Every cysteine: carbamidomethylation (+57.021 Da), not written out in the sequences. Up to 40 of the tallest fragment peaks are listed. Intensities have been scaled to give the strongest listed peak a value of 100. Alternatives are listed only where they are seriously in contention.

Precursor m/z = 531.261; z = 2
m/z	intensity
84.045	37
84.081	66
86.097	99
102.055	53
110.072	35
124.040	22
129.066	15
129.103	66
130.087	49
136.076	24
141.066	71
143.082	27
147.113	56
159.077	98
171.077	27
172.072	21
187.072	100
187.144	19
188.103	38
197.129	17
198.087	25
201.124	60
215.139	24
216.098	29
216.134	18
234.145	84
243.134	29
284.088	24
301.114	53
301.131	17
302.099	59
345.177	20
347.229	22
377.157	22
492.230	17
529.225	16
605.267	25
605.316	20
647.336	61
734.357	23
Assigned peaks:
84.05: immonium E-H2O
84.08: immonium K-NH3
86.10: immonium L/I
102.06: immonium E
129.10: y1-H2O
130.09: y1-NH3
147.11: y1
159.08: a2
172.07: GN internal
187.07: b2
201.12: IS internal
215.14: EI-CO internal
216.13: y2-H2O
234.15: y2
243.13: EI internal
284.09: b3-H2O
301.11: GNE internal
302.10: b3
347.23: y3
647.34: y6
Sequence: GEDIGNEISK
Posterior probability: 0.99
Not ruled out: none
Mods: none | Share of listed intensity explained: 68% | Backbone bonds with an ion: 6 of 9

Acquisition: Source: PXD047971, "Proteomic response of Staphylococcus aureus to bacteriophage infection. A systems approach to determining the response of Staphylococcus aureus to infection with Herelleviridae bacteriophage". The origin of the sample is Staphylococcus aureus. The study asks how a phage-resistant clinical Staphylococcus aureus strain of sequence type 239 responds to infection with a Herelleviridae phage. Exponential cultures were either infected with phage vB_SauM-515A1 at MOI 10 or left uninfected for 30 min, in three biological replicates, and analysed by proteomics alongside transcriptomics. Sample conditions: strain: SA191REV (sequence type 239); material: cells; medium: LB. The digesting enzyme was trypsin. MS/MS acquired on Q Exactive HF.